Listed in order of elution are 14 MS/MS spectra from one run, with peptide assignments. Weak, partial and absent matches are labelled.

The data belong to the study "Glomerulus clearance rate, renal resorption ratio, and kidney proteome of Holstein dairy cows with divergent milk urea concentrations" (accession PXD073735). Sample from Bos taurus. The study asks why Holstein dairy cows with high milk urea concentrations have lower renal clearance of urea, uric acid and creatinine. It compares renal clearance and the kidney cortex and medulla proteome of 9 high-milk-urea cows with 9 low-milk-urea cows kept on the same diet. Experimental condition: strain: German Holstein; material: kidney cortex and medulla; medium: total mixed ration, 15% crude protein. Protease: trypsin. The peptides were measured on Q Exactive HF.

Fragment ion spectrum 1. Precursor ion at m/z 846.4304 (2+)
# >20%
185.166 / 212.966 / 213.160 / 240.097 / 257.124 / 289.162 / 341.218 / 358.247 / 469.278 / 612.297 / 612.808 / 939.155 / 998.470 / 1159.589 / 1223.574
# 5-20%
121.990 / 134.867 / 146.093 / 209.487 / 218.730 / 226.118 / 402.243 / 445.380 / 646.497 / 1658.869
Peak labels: 289.16: y2 +NR, 402.24: y3 +I, 998.47: y8, 1223.57: y10 +PQ, 612.30: y10 2+, 213.16: b2 +LV, 341.22: b3 +Q, 469.28: b4 +Q, 1159.59: y10-CH4SO, 185.17: a2, 226.12: internal QP, 257.12: internal QQ
Sequences that fit:
- LVQQPQNM(+15.99)STFINR (probable)
Modified residues: oxidation on M8
Theoretical neutral mass: 1690.8461 Da
Precursor error: +0.1 ppm
Bonds covered: 6 of 13
Measured neutral mass: 1690.846 Da

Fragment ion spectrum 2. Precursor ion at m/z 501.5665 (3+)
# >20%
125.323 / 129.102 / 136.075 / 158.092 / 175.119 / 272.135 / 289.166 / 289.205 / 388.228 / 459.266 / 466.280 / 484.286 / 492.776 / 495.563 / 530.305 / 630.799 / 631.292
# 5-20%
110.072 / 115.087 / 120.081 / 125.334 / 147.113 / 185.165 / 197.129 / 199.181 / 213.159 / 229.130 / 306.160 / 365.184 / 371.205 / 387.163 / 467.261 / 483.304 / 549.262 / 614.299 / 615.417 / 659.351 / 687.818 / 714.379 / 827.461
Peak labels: 175.12: y1 +R, 289.17: y2 +N, 388.23: y3 +V, 459.27: y4 +A, 530.31: y5 +A, 659.35: y6 +E, 549.26: y10 2+, 630.80: y11 2+ +Y, 687.82: y12 2+ +N, 158.09: y1-NH3, 272.14: y2-NH3, 371.21: y3-NH3, 495.56: parent-H2O 3+, 136.08: immonium Y
Sequences that fit:
- QNYSTEVEAAVNR plus a sodium ion in place of a proton (+21.982 Da), site not determined (probable)
Measured neutral mass: 1501.678 Da

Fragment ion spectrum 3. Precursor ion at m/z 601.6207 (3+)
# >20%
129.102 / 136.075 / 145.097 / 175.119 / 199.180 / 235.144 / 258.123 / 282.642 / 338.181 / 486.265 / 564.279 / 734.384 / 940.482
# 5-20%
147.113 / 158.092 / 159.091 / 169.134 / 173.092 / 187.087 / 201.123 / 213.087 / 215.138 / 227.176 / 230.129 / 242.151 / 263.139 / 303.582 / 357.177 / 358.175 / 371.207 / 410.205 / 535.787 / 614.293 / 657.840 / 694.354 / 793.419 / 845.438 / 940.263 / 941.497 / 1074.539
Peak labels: 175.12: y1 +R, 338.18: y2 +Y, 564.28: y4 +PE, 282.64: y4 2+, 734.38: y6 +GL, 258.12: b2 +AW, 371.21: b3 +L, 614.29: b5 +QD, 158.09: y1-NH3, 230.13: a2, 213.09: internal DP, 242.15: internal LQ, 357.18: internal LQD, 136.08: immonium Y, 159.09: immonium W
Sequences that fit:
- AWLQDPDNQGLPEYR selected as M+1 (probable)
Modified residues: none
Theoretical neutral mass: 1800.8431 Da
Bonds covered: 7 of 14
Measured neutral mass: 1801.840 Da (M+1 peak)

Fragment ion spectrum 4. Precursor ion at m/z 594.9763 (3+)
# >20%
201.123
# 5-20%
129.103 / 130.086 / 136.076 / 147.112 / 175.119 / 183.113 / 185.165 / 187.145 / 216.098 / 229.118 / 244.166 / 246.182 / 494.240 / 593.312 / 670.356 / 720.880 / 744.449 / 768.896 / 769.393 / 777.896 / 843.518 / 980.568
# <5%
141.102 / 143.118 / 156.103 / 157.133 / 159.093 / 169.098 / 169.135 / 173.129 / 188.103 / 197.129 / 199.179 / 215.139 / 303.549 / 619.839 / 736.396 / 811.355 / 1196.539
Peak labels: 147.11: y1 +K, 246.18: y2 +V, 744.45: y6, 843.52: y7 +V, 980.57: y8 +H, 619.84: y10 2+ +EE, 670.36: y11 2+ +T, 720.88: y12 2+ +T, 777.90: y13 2+ +N, 229.12: b2 +DI, 129.10: y1-H2O, 130.09: y1-NH3, 768.90: y13-H2O 2+, 769.39: y13-NH3 2+, 201.12: a2, 188.10: internal NT-CO, 216.10: internal NT
Sequences that fit:
- DINTTEEHVLE(+14.02)EIVK (uncertain)
- DINTTEEHVLEE(+14.02)IVK (uncertain)
Measured neutral mass: 1781.907 Da

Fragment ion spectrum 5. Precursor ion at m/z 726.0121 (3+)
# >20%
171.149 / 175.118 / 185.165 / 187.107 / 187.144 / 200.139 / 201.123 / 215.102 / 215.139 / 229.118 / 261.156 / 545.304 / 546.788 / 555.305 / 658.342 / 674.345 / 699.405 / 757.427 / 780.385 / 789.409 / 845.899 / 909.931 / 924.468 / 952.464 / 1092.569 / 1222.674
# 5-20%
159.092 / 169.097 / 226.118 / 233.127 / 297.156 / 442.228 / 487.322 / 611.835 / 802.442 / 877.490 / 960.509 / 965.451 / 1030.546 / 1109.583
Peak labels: 175.12: y1 +R, 545.30: y5, 674.35: y6 +E, 802.44: y7 +K, 1030.55: y9 +DL, 780.39: y14 2+, 845.90: y15 2+ +M, 909.93: y17 2+ +GA, 229.12: b2 +DL, 965.45: y18-NH3 2+, 201.12: a2
Sequences that fit:
- DLQGAMDDLDADLKEAEAVR selected as M+1 (probable)
Modified residues: none
Theoretical neutral mass: 2174.0161 Da
Bonds covered: 9 of 19
Measured neutral mass: 2175.014 Da (M+1 peak)

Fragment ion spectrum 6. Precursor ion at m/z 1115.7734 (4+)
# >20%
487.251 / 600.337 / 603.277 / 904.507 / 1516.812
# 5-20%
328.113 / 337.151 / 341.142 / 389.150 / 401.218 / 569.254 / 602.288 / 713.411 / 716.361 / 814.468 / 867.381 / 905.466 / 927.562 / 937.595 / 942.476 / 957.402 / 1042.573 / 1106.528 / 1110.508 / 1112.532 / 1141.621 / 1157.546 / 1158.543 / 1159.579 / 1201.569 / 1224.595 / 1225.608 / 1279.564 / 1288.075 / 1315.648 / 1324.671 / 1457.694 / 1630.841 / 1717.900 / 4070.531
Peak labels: 487.25: y4, 600.34: y5 +L, 713.41: y6 +L, 814.47: y7 +T, 927.56: y8 +L, 1042.57: y9 +D, 942.48: y16 2+, 1279.56: b12, 1288.08: b23 2+, 337.15: b3-H2O, 328.11: internal PDD, 389.15: internal C(+71.04)VD, 569.25: internal PDDLQ
Sequences that fit:
- EPQLGTTC(+71.04)YASGWGSVKPDEFSYPDDLQC(+71.04)VDLTLLPNEK selected as M+2 (uncertain)
Measured neutral mass: 4459.064 Da (M+2 peak)

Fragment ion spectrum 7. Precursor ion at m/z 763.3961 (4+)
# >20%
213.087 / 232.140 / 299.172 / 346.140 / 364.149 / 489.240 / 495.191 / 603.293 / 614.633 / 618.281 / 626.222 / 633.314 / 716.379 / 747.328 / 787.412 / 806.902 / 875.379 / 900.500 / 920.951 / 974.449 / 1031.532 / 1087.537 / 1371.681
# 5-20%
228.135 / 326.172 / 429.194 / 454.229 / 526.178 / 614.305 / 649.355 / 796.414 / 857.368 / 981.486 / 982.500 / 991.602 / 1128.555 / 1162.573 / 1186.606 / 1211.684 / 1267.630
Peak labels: 232.14: y2 +GR, 489.24: y5 +AAD, 618.28: y6 +E, 747.33: y7 +E, 875.38: y8 +Q, 974.45: y9 +V, 1087.54: y10 +L, 1186.61: y11 +V, 1371.68: y13 +GQ, 806.90: y15 2+ +QL, 796.41: b9, 1267.63: b16, 857.37: y8-H2O, 429.19: y8-H2O 2+, 982.50: y20-H2O 2+, 213.09: b2-H2O, 326.17: b3-H2O, 454.23: b5-H2O, 228.14: internal QV, 299.17: internal VAQ
Sequences that fit:
- ETLAGPGLGAGSGAGAVAQLGQVLVQEEAADGR selected as M+1 (probable)
Modified residues: none
Theoretical neutral mass: 3048.5476 Da
Bonds covered: 12 of 32
Measured neutral mass: 3049.555 Da (M+1 peak)

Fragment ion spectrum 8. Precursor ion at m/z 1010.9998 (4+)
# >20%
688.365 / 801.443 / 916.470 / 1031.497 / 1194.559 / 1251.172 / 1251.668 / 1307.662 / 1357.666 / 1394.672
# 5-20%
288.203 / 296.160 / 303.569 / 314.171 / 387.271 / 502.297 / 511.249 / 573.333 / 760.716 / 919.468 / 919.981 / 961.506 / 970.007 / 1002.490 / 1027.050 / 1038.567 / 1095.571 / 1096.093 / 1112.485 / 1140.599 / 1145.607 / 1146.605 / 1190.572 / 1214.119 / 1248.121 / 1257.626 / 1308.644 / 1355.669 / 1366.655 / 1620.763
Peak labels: 288.20: y2 +LR, 387.27: y3 +V, 502.30: y4 +D, 573.33: y5 +A, 688.37: y6 +D, 801.44: y7 +I, 916.47: y8 +D, 1031.50: y9 +D, 1194.56: y10 +Y, 1394.67: y12 +SI, 970.01: b17 2+, 1248.12: b23-H2O 2+, 1357.67: b25-NH3 2+
Sequences that fit:
- SVISYKTEEKPIFSLDTISSAESMSIYDDIDADVLR selected as M+3 (probable)
Modified residues: none
Theoretical neutral mass: 4036.9715 Da
Bonds covered: 11 of 35
Measured neutral mass: 4039.970 Da (M+3 peak)

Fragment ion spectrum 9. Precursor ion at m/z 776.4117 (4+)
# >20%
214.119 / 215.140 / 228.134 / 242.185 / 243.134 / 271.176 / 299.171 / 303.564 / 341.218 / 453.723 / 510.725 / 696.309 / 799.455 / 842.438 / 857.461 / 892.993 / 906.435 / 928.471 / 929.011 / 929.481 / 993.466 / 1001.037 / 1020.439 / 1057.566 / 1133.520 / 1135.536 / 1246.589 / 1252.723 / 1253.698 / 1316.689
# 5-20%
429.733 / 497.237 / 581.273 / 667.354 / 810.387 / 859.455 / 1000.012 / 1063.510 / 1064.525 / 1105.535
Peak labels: 581.27: y5, 696.31: y6 +D, 906.44: y8 +PI, 453.72: y8 2+, 993.47: y9 +S, 497.24: y9 2+, 1316.69: y12 +PLI, 892.99: y17 2+, 1020.44: b8, 510.73: b8 2+, 1133.52: b9 +L, 1246.59: b10 +L, 842.44: y8-CH4SO, 228.13: internal GGI, 242.19: internal LK, 243.13: internal EL, 299.17: internal LAGG, 341.22: internal GGIL
Sequences that fit:
- IHQSFYDELLAGGILKPLISPIDGM(+15.99)VMK selected as M+1 (uncertain)
- IHQSFYDELLAGGILKPLISPIDGMVM(+15.99)K selected as M+1 (uncertain)
Measured neutral mass: 3101.618 Da (M+1 peak)

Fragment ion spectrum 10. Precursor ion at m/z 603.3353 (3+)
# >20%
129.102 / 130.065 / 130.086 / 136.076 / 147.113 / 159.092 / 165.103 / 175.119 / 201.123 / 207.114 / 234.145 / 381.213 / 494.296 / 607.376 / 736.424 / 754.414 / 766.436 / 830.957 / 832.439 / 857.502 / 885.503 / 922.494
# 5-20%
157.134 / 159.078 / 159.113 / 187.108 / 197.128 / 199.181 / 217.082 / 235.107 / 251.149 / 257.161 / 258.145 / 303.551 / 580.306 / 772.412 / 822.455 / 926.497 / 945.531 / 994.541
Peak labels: 147.11: y1 +K, 234.15: y2 +S, 381.21: y3 +F, 494.30: y4 +L, 607.38: y5 +L, 736.42: y6 +E, 922.49: y7 +W, 766.44: y13 2+, 772.41: b7, 885.50: b8 +L, 830.96: b14 2+, 129.10: y1-H2O, 130.09: y1-NH3, 857.50: a8, 159.11: internal VS-CO, 187.11: internal VS, 197.13: internal PV, 201.12: internal SL, 207.11: internal FS-CO, 235.11: internal FS, 159.09: immonium W
Sequences that fit:
- FQGRPVSLWELLFSK selected as M+1 (secure)
Modified residues: none
Theoretical neutral mass: 1805.9828 Da
Bonds covered: 9 of 14
Measured neutral mass: 1806.984 Da (M+1 peak)

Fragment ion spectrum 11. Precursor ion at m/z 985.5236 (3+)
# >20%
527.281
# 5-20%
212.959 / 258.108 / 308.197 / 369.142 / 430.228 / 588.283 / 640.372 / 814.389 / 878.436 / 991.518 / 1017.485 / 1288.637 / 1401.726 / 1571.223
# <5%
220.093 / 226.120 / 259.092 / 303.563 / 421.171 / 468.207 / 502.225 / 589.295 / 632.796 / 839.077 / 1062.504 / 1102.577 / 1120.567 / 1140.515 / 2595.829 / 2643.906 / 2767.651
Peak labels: 220.09: y3 +SGG, 430.23: y5 +PI, 527.28: y6 +P, 640.37: y7 +I, 258.11: b2 +QE, 421.17: b3 +Y, 1288.64: b11, 1401.73: b12 +L, 502.23: b4-H2O, 308.20: internal IPP
Sequences that fit:
- QEYVELGDQLLLLQSGDEIAVIPPISGG selected as M+1 (probable)
Modified residues: none
Theoretical neutral mass: 2952.5332 Da
Bonds covered: 8 of 27
Measured neutral mass: 2953.549 Da (M+1 peak)

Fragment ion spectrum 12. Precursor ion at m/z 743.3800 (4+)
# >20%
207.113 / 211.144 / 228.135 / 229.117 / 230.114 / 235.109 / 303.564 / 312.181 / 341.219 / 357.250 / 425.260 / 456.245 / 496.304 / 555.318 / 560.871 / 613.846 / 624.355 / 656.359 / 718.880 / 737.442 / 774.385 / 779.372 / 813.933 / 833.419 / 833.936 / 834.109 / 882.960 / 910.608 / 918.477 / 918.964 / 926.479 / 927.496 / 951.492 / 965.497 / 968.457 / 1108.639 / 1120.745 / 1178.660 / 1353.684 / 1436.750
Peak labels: 312.18: y2 +HR, 425.26: y3 +L, 496.30: y4 +A, 624.36: y5 +Q, 737.44: y6 +L, 1178.66: y10, 1436.75: y12 +EE, 718.88: y12 2+, 833.42: y14 2+ +TQ, 882.96: y15 2+ +V, 926.48: y16 2+ +S, 228.14: b2 +NL, 341.22: b3 +L, 456.25: b4 +D, 555.32: b5 +V, 656.36: b6 +T, 774.39: y13-NH3 2+, 229.12: internal LD, 230.11: internal TQ
Sequences that fit:
- NLLDVTC(+71.04)SSLSVTQEEAEQLLQALHR selected as M+2 (secure)
Modified residues: propionamide on C7
Theoretical neutral mass: 2967.4972 Da
Bonds covered: 15 of 25
Measured neutral mass: 2969.491 Da (M+2 peak)

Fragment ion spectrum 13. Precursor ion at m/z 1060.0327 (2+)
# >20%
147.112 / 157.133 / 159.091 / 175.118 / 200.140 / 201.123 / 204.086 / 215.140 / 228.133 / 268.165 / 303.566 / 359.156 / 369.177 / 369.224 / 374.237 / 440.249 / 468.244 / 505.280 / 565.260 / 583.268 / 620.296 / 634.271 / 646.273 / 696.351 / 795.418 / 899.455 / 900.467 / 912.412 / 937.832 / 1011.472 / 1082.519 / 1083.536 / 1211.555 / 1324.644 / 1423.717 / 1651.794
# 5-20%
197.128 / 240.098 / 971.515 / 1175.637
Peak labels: 147.11: y1 +K, 374.24: y3 +NL, 505.28: y4 +M, 620.30: y5 +D, 912.41: y7 +YE, 1011.47: y8 +V, 1082.52: y9 +A, 1211.56: y10 +E, 1324.64: y11 +I, 1423.72: y12 +V, 583.27: b6, 696.35: b7 +L, 795.42: b8 +V, 369.18: b4-H2O, 468.24: b5-H2O, 565.26: b6-H2O, 215.14: a2, 200.14: internal NL-CO, 201.12: internal LS, 228.13: internal NL
Sequences that fit:
- ELSGVD(-18.01)LVIEAVYEDMNLK (outside chance)
- E(-18.01)LSGVDLVIEAVYEDMNLK (outside chance)
- ELS(-18.01)GVDLVIEAVYEDMNLK (outside chance)
Measured neutral mass: 2118.051 Da

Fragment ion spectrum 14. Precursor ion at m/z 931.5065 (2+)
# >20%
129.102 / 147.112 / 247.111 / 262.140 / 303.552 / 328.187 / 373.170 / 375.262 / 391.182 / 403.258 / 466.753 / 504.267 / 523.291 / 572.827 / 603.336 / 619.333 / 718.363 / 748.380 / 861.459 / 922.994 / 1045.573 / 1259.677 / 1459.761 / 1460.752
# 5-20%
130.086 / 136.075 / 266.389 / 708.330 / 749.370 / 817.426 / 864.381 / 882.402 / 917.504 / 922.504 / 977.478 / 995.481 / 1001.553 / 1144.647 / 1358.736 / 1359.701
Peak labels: 147.11: y1 +K, 603.34: y5, 718.36: y6 +D, 817.43: y7 +V, 1045.57: b8, 523.29: b8 2+, 1144.65: b9 +V, 572.83: b9 2+, 1259.68: b10 +D, 129.10: y1-H2O, 130.09: y1-NH3, 922.50: parent-H2O 2+, 922.99: parent-NH3 2+, 328.19: internal DLV
Sequences that fit:
- KRW(+31.99)QTLLSVDDLVEK (outside chance)
Measured neutral mass: 1860.998 Da